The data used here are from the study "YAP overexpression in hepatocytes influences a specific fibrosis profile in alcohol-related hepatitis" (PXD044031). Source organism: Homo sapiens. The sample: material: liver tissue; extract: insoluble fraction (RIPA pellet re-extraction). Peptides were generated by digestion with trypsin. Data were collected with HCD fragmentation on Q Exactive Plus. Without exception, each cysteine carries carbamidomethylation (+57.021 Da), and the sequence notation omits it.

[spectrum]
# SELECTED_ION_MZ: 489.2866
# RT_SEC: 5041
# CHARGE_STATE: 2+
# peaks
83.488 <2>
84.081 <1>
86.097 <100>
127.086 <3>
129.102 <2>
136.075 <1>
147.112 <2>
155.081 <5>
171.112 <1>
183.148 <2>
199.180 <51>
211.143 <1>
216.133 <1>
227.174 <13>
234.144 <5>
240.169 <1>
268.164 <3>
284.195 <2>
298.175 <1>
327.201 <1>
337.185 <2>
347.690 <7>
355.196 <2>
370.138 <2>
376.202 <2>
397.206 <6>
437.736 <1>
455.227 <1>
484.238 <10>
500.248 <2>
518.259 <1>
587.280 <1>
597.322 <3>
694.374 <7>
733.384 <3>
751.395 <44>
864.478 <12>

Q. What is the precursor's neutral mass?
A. 976.559 Da, where the mass equals 2 times (m/z − 1.00728).

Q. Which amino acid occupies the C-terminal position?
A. K, lysine.

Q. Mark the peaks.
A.
- 147.112: y(1) +K
- 234.144: y(2) +S
- 397.206: y(3) +Y
- 484.238: y(4) +S
- 597.322: y(5) +L
- 694.374: y(6) +P
- 347.690: y(6)²⁺
- 751.395: y(7) +G
- 376.202: y(7)²⁺
- 864.478: y(8) +L
- 227.174: b(2) +IL
- 284.195: b(3) +G
- 129.102: y(1)-H2O
- 216.133: y(2)-H2O
- 733.384: y(7)-H2O
- 199.180: a(2)
- 127.086: internal-GP-CO
- 155.081: internal-GP
- 171.112: internal-LG
- 183.148: internal-PL-CO
- 211.143: internal-PL
- 268.164: internal-LGP
- 298.175: internal-PLS
- 355.196: internal-GPLS
- 84.081: K-NH3 immonium
- 86.097: L/I immonium
- 136.075: Y immonium

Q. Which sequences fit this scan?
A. ILGPLSYSK
Posterior probability: 99%